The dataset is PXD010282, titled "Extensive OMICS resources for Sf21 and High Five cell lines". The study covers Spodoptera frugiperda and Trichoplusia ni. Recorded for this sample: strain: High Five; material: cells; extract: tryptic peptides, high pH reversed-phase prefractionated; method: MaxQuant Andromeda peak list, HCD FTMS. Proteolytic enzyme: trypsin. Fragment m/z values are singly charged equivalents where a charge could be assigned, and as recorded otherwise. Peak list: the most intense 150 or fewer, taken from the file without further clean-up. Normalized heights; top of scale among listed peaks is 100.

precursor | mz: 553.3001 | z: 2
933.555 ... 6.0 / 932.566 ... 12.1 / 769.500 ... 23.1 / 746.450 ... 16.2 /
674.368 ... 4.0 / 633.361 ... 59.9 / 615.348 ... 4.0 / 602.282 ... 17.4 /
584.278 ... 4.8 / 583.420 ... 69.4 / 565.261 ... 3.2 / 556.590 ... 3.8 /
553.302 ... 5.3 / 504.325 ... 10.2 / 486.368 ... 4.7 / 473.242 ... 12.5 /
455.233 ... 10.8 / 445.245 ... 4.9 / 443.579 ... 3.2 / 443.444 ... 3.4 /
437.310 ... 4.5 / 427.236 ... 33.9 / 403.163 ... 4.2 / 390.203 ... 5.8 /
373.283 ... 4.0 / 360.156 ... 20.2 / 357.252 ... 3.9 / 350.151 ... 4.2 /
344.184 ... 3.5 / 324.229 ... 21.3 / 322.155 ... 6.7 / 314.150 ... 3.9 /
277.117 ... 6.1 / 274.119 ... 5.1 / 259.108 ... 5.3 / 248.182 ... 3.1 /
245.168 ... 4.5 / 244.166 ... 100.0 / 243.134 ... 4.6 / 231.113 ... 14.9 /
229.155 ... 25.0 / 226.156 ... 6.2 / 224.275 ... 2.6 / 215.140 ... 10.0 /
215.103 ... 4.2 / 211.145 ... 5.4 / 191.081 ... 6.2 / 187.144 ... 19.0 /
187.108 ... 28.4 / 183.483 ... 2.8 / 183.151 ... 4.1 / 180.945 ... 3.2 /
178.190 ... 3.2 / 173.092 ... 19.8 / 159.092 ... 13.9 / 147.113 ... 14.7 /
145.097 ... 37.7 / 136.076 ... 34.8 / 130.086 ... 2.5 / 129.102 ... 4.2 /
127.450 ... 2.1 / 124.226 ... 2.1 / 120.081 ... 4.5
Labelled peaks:
* 120.08 = imm F
* 129.10 = y1-H2O
* 130.09 = y1-NH3
* 147.11 = y1
* 226.16 = y2-H2O
* 231.11 = a2
* 244.17 = y2
* 245.17 = y2 13C
* 259.11 = b2
* 344.18 = internal TIE
* 357.25 = y3
* 360.16 = b3
* 390.20 = internal IEF
* 445.25 = a4
* 455.23 = b4-H2O
* 473.24 = b4
* 553.30 = precursor(2+)
* 584.28 = b5-H2O
* 602.28 = b5
* 615.35 = y5-H2O
* 633.36 = y5
* 746.45 = y6
Possible peptides:
1. (-17.03)-QFTIEFIPK (confidence 0.99)
Modified residues: cyclisation to pyroglutamate on the N-terminus | Calculated monoisotopic mass: 1104.5855 Da | Intensity explained: 41% | Bonds covered: 7 of 8 | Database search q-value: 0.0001 | From protein: Nodal modulator 3 (LOC113501382, A0A7E5WC73) | Position in protein: 1094-1102 | Residues whose order the peaks leave open: Q1-F2